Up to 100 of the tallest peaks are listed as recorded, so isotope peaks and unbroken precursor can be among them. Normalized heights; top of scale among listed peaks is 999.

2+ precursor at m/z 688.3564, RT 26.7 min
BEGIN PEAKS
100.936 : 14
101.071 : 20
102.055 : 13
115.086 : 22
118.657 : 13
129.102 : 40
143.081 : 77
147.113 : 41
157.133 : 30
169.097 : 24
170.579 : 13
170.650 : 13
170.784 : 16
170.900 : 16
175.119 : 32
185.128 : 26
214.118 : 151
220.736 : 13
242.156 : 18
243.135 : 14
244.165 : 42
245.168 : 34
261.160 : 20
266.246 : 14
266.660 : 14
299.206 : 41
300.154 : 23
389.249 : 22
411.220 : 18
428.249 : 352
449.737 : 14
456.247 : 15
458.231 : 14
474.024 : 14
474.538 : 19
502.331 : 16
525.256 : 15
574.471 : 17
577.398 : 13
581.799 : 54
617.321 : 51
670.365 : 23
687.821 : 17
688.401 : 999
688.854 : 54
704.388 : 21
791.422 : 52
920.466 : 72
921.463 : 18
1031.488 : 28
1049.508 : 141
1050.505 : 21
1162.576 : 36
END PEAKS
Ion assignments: 147.113 y(1), 389.249 y(3), 502.331 y(4), 704.388 y(6), 791.422 y(7), 920.466 y(8), 1049.508 y(9), 525.256 y(9)²⁺, 1162.576 y(10), 581.799 y(10)²⁺, 617.321 y(11)²⁺, 143.081 b(2), 214.118 b(3), 456.247 b(5), 129.102 y(1)-H2O, 1031.488 y(9)-H2O, 115.086 a(2), 428.249 a(5), 157.133 internal AL-CO, 185.128 internal AL, 243.135 internal LE, 102.055 E immonium, 921.463 y(8) M+1, 1050.505 y(9) M+1
Best candidate: AAALEESSDLNKK
Confidence: very high, 99%
Modifications: none; Calculated mass: 1374.6991 Da; Mass error: -0.6 ppm; Explained intensity: 46%

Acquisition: The sample was sourced from Marchantia polymorpha. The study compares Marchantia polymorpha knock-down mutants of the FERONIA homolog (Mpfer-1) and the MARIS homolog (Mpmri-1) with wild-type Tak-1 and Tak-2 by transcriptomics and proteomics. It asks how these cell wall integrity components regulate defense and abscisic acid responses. Conditions of this sample: run type: fraction series; material: thallus with rhizoids; pooled conditions: Tak-1, Tak-2, Mpfer-1, Mpmri-1; extract: strong cation exchange fractionation; fraction: SCX fraction 5. Digested with trypsin. MS instrument: Q Exactive Plus | fragmentation: HCD.